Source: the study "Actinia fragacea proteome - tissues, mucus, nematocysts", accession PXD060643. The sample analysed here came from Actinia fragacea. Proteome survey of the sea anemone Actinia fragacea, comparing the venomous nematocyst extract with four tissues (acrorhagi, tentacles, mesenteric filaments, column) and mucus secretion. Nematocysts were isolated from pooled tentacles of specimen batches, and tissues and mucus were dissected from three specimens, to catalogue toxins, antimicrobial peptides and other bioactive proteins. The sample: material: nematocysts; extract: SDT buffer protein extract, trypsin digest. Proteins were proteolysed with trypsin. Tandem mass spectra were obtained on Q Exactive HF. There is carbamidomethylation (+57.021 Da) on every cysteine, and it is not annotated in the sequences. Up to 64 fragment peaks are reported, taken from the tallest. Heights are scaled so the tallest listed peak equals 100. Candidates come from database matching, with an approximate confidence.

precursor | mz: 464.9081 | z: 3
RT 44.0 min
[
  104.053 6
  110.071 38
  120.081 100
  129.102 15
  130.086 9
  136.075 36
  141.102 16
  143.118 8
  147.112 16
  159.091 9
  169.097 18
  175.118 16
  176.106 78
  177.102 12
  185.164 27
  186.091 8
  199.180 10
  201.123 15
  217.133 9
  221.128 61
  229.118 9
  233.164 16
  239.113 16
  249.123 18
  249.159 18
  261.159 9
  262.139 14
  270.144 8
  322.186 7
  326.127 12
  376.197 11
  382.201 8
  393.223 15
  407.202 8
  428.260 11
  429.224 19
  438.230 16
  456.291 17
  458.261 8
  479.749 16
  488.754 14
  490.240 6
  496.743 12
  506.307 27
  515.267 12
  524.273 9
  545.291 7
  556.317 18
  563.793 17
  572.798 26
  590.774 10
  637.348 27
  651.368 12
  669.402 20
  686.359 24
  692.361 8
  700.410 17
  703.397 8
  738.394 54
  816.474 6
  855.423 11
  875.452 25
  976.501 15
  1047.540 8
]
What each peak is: 104.053 Imm-M, 110.071 Imm-H, 120.081 Imm-F, 141.102 int PA-CO, 169.097 int PA, 175.118 y1, 221.128 a2, 239.113 int TH, 249.123 b2, 270.144 int TPA, 322.186 y2, 376.197 y3-NH3, 382.201 y10 3+, 393.223 y3, 407.202 int PATH, 429.224 y7-H2O 2+, 438.230 y7 2+, 479.749 y8-H2O 2+, 488.754 y8 2+, 506.307 y4, 515.267 y9-H2O 2+, 524.273 y9 2+, 563.793 y10-H2O 2+, 572.798 y10 2+, 637.348 y5, 738.394 y6, 875.452 y7, 976.501 y8, 1047.540 y9
Assignment: FTPATHTMLAFR, 99%
Elemental formula: C64H97N17O16S
Precursor error: +0.3 ppm
Intensity explained: 55%
Source protein: Alanine--glyoxylate aminotransferase (LOC116301113, A0A6P8IH56)
Observed mass: 1391.702 Da